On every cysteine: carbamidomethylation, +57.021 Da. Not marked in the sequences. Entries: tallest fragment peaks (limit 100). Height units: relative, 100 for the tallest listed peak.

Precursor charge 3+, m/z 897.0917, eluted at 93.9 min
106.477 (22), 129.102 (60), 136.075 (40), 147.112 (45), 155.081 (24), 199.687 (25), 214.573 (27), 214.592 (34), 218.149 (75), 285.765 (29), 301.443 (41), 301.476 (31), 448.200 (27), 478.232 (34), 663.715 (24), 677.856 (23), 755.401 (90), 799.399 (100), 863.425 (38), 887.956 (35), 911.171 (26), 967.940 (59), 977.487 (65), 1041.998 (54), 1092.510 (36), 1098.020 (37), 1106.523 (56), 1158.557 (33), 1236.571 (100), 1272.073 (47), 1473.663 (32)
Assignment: LRQLEDERNSLQDQLDEEMEAK
Reliability: 90%
Runners-up: none in contention
PTMs: none; Formula: C109H181N33O44S; Calculated mass: 2688.2661 Da; Precursor mass error: -4.8 ppm; Residues whose order the peaks leave open: L1-D6, E7-L11, Q12-D13, L15-D16, M19-E20
Fragment matches: 147.112 y1, 218.149 y2, 478.232 y4, 967.940 y16(2+), 755.401 b6, 677.856 b11(2+), 799.399 b13(2+), 863.425 b14(2+), 977.487 b16(2+), 1041.998 b17(2+), 1106.523 b18(2+), 1236.571 b20(2+), 1272.073 b21(2+), 129.102 y1-18, 1098.020 b18-17(2+)

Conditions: The sample analysed here came from Sus scrofa domesticus. Digestion protease: trypsin. The fragmentation method was HCD, and the measurements were made on Q Exactive HF.